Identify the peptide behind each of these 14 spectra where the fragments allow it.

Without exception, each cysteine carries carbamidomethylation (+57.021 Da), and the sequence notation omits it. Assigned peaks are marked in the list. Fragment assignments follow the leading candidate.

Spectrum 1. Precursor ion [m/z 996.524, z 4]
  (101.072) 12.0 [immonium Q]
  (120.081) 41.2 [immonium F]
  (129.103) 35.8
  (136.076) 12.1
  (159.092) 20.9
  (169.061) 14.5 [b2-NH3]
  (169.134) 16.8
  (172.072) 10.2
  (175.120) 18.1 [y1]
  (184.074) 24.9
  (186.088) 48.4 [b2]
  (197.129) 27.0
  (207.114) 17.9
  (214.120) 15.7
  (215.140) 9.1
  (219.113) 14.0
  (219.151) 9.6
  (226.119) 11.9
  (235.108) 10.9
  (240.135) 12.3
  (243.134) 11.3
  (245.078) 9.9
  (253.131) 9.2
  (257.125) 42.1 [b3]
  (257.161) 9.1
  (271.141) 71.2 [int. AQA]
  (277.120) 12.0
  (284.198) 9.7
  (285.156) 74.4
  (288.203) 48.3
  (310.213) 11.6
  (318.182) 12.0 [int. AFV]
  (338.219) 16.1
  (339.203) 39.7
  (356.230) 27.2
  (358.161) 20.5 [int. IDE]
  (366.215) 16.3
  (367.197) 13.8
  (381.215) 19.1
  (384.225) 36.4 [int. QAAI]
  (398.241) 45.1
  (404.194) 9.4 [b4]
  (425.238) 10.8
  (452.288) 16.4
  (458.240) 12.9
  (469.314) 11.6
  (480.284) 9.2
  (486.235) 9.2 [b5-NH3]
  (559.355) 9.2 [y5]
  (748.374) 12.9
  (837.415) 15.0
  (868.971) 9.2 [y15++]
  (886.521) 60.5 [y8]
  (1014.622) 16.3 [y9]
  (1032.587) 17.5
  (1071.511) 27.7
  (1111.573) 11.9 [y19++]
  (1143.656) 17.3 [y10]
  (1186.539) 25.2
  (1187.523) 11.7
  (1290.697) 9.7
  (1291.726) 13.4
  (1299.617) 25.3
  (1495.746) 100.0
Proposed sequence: GQAFVVFDKPESAQAAIDELQGFELFEKPMVVTLAR at M+2 - 0.85
Formula: C182H282N44O54S
Calculated monoisotopic mass: 3980.0394 Da
Share of listed intensity explained: 33%
Bonds covered: 10 of 35
Residues whose order the peaks leave open: G1-Q2, V5-I17, D18-Q21, G22-F26, P29-V31, V32-A35

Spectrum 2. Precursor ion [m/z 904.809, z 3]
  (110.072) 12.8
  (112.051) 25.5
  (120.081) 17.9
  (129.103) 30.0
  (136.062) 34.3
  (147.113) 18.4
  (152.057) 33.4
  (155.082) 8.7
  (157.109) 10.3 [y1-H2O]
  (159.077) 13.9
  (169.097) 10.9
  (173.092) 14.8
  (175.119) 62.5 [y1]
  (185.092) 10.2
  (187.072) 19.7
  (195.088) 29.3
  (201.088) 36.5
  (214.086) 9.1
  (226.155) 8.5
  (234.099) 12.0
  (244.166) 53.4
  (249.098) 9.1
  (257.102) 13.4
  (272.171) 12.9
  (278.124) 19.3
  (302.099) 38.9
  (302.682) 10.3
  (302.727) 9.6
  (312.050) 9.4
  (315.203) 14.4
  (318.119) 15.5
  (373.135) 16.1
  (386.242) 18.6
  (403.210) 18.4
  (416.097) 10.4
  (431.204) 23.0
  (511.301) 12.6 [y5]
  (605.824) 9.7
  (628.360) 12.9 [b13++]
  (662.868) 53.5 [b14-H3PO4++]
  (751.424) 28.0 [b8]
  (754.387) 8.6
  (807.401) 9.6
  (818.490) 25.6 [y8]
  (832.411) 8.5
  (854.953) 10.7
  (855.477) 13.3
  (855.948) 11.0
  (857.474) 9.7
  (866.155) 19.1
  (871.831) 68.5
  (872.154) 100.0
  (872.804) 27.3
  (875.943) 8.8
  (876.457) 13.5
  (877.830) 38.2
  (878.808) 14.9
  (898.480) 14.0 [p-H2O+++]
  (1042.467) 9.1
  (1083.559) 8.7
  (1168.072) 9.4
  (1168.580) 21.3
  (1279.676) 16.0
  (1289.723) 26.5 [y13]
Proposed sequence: RGPVGGINPPPGRS[Phospho]PTTATPPLPPAAR at M+1 - 0.60

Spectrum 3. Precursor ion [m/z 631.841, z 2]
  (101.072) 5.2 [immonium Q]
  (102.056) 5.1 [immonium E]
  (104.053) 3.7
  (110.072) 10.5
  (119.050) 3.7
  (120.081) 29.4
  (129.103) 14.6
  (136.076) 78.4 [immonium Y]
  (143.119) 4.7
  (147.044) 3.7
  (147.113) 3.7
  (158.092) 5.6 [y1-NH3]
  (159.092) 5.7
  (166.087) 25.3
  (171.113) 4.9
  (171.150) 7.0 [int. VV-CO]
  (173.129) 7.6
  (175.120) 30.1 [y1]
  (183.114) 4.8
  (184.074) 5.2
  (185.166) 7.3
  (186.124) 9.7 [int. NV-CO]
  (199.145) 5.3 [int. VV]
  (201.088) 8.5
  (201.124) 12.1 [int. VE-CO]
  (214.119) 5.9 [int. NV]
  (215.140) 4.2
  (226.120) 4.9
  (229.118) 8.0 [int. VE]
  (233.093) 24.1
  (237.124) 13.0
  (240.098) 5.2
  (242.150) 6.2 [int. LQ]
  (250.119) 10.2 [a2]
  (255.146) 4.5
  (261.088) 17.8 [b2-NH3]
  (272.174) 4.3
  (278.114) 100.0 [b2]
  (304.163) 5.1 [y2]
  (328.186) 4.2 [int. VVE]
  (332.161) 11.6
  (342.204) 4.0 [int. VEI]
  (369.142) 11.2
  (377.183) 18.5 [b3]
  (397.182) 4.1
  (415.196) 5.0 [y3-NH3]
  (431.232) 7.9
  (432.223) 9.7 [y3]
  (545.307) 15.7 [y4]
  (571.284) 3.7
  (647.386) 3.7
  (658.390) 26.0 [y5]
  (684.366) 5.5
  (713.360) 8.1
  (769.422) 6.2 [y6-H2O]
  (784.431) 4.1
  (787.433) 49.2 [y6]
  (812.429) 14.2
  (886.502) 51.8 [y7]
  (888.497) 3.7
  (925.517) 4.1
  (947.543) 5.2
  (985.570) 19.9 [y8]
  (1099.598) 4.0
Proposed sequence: YNVVEILQQ[Deamidated]R - 0.98
Formula: C56H91N15O18
Calculated monoisotopic mass: 1261.6667 Da
Share of listed intensity explained: 64%
Bonds covered: 8 of 9
Residues whose order the peaks leave open: Y1-N2

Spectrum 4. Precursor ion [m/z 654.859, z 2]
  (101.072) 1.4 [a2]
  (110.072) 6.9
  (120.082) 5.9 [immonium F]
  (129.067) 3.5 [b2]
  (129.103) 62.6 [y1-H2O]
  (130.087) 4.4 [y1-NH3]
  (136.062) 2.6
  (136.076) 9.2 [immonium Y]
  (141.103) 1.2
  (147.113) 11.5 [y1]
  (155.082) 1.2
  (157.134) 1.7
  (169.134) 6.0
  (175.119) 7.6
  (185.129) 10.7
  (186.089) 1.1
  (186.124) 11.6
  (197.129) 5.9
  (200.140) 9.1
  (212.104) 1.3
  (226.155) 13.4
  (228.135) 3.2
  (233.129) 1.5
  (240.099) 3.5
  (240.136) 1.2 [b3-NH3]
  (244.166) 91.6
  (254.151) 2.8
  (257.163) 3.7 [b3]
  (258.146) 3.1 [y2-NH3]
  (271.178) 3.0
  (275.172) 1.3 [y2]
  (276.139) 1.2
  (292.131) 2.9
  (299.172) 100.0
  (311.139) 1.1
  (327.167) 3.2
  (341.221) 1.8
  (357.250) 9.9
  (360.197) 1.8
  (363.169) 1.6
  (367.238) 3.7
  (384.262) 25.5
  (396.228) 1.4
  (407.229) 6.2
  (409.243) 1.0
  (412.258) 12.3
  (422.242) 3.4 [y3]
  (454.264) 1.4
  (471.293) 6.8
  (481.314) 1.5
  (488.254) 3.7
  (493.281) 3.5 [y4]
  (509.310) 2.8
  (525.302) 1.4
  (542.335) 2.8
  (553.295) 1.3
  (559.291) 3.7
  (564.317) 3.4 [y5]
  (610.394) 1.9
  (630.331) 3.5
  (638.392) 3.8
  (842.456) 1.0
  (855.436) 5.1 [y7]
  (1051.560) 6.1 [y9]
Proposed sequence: AGKPVYQAAFQK at M+1 - 0.90
Formula: C61H94N16O16
Calculated monoisotopic mass: 1306.7034 Da
Share of listed intensity explained: 25%
Bonds covered: 8 of 11
Residues whose order the peaks leave open: A1-G2, P4-V5, Y6-Q7

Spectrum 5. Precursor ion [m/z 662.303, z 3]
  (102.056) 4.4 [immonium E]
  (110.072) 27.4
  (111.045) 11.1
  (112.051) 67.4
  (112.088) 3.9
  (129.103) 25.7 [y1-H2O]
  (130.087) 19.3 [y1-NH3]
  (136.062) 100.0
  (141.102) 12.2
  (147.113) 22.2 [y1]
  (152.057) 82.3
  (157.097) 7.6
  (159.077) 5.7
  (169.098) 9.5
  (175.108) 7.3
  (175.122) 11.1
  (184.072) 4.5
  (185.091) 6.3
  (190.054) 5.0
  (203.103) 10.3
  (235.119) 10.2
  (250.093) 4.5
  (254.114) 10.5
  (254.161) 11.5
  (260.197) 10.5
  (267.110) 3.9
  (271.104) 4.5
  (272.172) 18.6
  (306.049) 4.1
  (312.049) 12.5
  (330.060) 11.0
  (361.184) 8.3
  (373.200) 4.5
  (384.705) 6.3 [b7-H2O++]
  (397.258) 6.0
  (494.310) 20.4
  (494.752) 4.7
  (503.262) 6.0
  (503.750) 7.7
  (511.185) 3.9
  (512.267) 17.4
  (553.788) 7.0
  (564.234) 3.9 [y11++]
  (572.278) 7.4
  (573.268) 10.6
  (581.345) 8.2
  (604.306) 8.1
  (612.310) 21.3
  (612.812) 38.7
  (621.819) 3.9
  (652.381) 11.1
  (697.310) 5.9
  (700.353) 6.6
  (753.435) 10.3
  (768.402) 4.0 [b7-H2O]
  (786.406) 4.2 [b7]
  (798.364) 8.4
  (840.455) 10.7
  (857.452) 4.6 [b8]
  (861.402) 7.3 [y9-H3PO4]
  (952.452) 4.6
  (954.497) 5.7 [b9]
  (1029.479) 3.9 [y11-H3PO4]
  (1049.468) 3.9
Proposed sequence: KLQNTNSAPAS[Phospho]SGDEASVK at M+1 - 0.25 / KLQNTNSAPASS[Phospho]GDEASVK at M+1 - 0.25 / KLQNTNSAPASSGDEAS[Phospho]VK at M+1 - 0.10

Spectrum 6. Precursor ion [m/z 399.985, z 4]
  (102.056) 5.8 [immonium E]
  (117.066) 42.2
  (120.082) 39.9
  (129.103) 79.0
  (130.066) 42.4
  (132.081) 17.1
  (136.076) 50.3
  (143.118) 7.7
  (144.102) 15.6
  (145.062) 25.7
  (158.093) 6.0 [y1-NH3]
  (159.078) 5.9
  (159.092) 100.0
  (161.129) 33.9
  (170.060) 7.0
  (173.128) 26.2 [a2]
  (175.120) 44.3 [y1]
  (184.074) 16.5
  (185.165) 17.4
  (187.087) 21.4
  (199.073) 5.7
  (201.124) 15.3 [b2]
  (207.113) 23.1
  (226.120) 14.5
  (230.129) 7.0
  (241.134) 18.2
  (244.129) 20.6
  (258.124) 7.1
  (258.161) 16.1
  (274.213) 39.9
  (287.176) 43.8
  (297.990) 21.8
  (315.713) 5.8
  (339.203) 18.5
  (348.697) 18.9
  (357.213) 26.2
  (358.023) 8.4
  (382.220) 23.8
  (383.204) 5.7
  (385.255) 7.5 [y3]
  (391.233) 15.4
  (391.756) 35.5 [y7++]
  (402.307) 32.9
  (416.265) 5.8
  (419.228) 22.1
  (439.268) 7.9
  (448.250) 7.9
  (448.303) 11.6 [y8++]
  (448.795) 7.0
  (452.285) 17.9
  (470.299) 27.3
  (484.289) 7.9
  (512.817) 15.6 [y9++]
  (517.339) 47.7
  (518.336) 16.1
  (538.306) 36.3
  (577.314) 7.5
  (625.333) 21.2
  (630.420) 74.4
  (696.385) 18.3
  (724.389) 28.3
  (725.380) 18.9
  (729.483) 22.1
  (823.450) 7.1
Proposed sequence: SILDAAEIAGLRPLR at M+2 - 0.80

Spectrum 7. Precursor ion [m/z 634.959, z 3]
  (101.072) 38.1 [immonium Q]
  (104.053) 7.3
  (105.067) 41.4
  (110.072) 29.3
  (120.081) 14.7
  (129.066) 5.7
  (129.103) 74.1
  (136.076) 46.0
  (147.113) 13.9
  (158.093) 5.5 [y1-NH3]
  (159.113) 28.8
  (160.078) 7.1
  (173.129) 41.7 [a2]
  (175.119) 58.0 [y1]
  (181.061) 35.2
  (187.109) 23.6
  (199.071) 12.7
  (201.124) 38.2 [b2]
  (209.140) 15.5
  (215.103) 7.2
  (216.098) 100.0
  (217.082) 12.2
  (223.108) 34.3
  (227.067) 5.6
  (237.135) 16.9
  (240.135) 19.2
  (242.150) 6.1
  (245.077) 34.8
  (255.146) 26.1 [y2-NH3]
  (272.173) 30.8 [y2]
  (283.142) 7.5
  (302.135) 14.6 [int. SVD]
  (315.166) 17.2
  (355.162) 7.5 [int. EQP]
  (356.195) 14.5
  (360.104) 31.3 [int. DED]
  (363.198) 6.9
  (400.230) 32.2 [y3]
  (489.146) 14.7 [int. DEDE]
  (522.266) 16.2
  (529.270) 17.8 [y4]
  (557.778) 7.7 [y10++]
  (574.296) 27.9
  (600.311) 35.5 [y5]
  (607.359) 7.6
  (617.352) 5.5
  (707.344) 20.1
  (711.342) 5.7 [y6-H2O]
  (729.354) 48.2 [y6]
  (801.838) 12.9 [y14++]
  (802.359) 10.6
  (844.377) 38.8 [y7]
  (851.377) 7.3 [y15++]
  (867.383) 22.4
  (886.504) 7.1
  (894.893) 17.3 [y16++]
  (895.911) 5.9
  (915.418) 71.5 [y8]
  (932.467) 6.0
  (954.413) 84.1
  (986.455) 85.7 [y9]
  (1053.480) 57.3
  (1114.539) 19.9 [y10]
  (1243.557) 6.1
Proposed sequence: ISVDEDEKAADEAEQPR at M+1 - 0.99
Formula: C77H124N22O34
Calculated monoisotopic mass: 1900.8650 Da
Share of listed intensity explained: 44%
Bonds covered: 13 of 16
Residues whose order the peaks leave open: D4-E7

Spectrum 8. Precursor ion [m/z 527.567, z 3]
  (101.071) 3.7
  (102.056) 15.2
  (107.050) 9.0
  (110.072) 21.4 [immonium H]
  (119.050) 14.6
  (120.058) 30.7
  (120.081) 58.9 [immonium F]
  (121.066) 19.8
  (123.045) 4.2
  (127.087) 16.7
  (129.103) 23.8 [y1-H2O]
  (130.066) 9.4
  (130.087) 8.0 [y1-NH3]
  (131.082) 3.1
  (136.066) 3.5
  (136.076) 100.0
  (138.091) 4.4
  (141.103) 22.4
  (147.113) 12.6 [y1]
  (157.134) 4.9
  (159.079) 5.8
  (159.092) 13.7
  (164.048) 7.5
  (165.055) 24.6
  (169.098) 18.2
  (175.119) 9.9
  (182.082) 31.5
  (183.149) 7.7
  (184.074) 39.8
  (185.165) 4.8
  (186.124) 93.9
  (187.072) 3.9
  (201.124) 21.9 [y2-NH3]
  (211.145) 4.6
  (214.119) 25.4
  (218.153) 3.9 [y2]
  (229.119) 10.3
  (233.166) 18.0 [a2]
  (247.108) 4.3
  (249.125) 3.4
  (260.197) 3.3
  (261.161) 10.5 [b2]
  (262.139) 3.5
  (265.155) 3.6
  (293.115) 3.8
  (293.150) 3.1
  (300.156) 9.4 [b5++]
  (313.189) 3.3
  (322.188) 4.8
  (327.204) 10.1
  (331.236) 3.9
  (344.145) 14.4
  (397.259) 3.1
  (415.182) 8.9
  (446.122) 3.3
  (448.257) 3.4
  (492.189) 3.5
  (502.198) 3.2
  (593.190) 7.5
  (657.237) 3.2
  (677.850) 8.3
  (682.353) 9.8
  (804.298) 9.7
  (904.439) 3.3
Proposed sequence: FINHSCMPNCTAK at M+1 - 0.30

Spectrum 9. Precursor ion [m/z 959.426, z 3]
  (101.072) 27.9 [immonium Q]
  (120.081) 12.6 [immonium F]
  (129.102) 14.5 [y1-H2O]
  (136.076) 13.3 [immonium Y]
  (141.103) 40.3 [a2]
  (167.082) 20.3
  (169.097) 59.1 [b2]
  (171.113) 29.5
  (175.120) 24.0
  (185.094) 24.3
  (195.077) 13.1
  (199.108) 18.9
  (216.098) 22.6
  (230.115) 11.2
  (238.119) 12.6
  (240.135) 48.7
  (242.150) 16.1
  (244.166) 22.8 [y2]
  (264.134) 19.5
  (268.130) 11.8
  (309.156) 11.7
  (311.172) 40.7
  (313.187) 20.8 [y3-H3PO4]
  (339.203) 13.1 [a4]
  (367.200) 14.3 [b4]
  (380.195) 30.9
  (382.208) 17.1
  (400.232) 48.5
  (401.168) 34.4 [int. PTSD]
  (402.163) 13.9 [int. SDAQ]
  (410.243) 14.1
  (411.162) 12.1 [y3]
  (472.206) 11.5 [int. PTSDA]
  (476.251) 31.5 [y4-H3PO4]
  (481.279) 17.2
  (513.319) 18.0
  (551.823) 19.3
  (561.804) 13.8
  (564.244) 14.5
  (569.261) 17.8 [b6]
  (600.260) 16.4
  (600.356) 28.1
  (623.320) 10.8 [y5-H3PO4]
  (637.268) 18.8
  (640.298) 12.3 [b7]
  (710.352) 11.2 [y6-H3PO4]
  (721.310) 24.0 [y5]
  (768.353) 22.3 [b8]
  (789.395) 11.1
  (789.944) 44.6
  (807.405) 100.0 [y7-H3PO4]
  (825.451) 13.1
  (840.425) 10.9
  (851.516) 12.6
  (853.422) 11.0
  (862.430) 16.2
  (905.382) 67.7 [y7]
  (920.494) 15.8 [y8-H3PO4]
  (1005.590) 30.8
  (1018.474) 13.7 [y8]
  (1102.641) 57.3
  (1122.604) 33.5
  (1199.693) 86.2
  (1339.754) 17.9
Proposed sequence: PAPTSDAQSSQADNATTSQLPSFYS[Phospho]PK - 0.90
Formula: C119H183N32O49P
Calculated monoisotopic mass: 2875.2549 Da
Share of listed intensity explained: 41%
Bonds covered: 10 of 26
Residues whose order the peaks leave open: P1-A2, P3-T4, S5-D6, S9-Q19, P21-S22, F23-Y24, P26-K27

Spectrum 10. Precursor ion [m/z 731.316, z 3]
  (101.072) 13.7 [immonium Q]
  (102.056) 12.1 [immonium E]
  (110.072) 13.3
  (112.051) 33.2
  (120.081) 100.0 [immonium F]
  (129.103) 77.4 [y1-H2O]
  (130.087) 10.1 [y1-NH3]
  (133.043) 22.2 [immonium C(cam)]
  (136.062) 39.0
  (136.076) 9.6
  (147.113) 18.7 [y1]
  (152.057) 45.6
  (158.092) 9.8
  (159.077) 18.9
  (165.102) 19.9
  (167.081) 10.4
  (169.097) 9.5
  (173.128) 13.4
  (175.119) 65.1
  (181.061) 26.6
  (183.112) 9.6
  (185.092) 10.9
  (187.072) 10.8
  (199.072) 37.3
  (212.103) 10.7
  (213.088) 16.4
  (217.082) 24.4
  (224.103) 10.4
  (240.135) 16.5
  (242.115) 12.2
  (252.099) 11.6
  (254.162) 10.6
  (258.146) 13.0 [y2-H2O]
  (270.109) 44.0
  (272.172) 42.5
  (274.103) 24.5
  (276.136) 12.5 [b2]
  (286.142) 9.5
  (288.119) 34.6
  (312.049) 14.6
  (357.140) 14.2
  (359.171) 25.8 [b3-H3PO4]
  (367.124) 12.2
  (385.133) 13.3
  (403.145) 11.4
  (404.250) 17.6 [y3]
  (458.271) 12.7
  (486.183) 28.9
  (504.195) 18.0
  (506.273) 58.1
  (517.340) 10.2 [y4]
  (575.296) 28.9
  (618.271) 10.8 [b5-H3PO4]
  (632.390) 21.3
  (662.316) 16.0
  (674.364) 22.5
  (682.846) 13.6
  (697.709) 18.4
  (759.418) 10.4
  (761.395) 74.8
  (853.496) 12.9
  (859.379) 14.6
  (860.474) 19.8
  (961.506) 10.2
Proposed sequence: FQT[Phospho]VCPDCNGEGEVIKEK at M+2 - 0.85
Formula: C88H141N24O35PS2
Calculated monoisotopic mass: 2188.9170 Da
Share of listed intensity explained: 24%
Bonds covered: 4 of 17
Residues whose order the peaks leave open: F1-Q2, T3-V14, K16-E17

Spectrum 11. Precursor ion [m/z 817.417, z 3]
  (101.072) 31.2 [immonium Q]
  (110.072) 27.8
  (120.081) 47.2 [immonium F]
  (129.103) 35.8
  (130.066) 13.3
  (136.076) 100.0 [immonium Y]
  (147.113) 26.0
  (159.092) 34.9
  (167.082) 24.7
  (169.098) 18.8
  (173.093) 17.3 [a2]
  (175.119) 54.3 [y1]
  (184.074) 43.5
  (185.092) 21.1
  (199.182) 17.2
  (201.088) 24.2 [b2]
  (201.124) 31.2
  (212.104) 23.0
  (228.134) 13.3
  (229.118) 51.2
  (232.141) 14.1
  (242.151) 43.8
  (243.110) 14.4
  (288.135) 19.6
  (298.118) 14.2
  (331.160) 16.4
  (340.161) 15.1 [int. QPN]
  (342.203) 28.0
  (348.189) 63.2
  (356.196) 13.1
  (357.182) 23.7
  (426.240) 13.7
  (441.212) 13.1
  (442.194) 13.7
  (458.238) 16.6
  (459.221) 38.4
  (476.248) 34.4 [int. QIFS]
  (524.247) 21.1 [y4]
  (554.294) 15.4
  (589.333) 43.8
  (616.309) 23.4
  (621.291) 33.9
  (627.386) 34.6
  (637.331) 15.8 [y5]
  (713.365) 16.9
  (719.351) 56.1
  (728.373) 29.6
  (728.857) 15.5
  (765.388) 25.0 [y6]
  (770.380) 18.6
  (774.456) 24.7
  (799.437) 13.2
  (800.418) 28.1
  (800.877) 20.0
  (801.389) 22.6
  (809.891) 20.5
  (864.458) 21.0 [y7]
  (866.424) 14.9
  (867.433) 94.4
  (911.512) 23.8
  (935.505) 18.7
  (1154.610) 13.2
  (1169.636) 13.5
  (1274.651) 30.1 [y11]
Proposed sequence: AEYPAMLASLQPNQAVQIFSDR at M+1 - 0.90
Formula: C108H169N29O34S
Calculated monoisotopic mass: 2448.2107 Da
Share of listed intensity explained: 25%
Bonds covered: 7 of 21
Residues whose order the peaks leave open: A1-E2, Y3-Q11, P12-A15, F19-D21

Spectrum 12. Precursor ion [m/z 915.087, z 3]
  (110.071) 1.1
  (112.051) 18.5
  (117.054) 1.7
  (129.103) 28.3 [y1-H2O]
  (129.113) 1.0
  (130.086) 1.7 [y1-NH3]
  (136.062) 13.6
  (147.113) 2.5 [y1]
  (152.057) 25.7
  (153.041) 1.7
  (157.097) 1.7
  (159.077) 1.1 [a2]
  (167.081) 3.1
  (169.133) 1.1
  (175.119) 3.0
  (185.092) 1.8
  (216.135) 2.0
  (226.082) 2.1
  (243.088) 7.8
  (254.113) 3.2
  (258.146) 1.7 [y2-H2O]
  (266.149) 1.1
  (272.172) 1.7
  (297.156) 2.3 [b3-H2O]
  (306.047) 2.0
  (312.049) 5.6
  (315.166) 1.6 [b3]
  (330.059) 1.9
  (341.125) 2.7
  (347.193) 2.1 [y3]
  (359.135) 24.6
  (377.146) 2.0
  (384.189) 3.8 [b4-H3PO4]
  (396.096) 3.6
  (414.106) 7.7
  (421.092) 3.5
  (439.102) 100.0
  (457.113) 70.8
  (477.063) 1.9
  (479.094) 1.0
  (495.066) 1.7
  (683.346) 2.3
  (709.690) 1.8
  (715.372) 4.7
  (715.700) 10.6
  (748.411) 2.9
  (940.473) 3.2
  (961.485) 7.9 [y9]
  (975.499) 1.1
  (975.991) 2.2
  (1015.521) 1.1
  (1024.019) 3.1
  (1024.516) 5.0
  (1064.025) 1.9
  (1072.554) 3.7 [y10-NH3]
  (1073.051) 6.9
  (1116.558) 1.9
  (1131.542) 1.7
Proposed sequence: DAKS[Phospho]PSPVSSTDNEASKPTESSLAEK at M+1 - 0.20 / DAKSPSPVSSTDNEAS[Phospho]KPTESSLAEK at M+1 - 0.15 / DAKSPS[Phospho]PVSSTDNEASKPTESSLAEK at M+1 - 0.10 / DAKSPSPVS[Phospho]STDNEASKPTESSLAEK at M+1 - 0.05

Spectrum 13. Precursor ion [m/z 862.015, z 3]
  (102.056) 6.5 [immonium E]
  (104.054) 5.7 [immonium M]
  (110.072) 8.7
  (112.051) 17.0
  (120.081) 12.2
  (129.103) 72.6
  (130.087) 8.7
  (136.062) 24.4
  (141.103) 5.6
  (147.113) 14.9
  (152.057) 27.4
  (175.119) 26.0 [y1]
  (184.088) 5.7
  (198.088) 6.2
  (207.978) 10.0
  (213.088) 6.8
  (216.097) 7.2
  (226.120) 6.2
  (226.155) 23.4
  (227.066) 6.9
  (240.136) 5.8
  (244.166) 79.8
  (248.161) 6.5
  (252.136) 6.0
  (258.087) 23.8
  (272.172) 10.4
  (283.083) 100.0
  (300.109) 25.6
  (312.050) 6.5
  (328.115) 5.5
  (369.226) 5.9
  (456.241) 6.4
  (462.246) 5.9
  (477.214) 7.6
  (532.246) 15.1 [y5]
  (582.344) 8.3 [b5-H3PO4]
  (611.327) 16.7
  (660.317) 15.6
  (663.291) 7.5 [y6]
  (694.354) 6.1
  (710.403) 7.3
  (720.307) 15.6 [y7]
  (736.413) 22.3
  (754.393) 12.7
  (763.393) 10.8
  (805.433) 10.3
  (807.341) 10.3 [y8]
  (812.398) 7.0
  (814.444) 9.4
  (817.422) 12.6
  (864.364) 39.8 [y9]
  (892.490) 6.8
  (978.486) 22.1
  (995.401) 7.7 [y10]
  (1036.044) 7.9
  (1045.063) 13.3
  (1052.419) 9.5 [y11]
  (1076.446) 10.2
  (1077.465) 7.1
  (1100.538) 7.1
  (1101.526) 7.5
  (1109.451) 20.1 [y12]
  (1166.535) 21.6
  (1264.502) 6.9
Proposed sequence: KRES[Phospho]VQ[Deamidated]S[Phospho]LSGGGGAGGMGSGMGNGER - 0.30 / KRES[Phospho]VQSLS[Phospho]GGGGAGGMGSGMGNGER at M+1 - 0.25 / KRES[Phospho]VQS[Phospho]LSGGGGAGGMGSGMGNGER at M+1 - 0.25 / KRESVQS[Phospho]LS[Phospho]GGGGAGGMGSGMGNGER at M+1 - 0.05

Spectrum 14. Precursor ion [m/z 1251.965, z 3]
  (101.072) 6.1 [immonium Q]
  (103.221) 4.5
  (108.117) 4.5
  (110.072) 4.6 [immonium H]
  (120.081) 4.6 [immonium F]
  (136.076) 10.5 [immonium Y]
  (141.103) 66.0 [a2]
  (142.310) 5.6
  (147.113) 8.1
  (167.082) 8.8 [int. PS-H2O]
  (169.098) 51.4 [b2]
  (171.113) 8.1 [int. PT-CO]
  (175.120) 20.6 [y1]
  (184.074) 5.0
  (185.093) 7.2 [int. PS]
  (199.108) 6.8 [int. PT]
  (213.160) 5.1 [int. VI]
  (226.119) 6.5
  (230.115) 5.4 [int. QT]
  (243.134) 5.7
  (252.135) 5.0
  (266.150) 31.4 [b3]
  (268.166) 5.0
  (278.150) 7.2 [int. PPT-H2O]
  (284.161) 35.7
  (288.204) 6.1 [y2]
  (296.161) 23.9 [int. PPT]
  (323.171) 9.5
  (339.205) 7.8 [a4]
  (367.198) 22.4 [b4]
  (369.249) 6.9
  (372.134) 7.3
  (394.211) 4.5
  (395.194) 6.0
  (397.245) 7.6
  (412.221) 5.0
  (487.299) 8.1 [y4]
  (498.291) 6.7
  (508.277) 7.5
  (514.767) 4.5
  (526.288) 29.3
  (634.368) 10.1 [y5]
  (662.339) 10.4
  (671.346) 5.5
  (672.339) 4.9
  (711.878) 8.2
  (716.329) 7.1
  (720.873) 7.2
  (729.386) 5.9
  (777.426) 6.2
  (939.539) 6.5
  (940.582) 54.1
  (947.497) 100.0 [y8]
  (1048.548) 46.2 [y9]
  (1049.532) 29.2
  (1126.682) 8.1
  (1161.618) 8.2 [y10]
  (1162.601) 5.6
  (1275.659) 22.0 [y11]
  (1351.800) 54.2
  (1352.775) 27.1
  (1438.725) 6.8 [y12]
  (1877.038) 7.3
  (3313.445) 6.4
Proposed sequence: APPTPPILNGHSETVIAQTCQTYNLTPSEFAQLR at M+2 - 0.50 / APPTPPILN[Deamidated]GHSETVIAQTCQTYNLTPSEFAQLR at M+1 - 0.35

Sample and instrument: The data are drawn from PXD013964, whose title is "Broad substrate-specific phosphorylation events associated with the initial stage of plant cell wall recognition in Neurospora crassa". The sample originates from Neurospora crassa. enzyme=trypsin. MS/MS acquired on Q Exactive.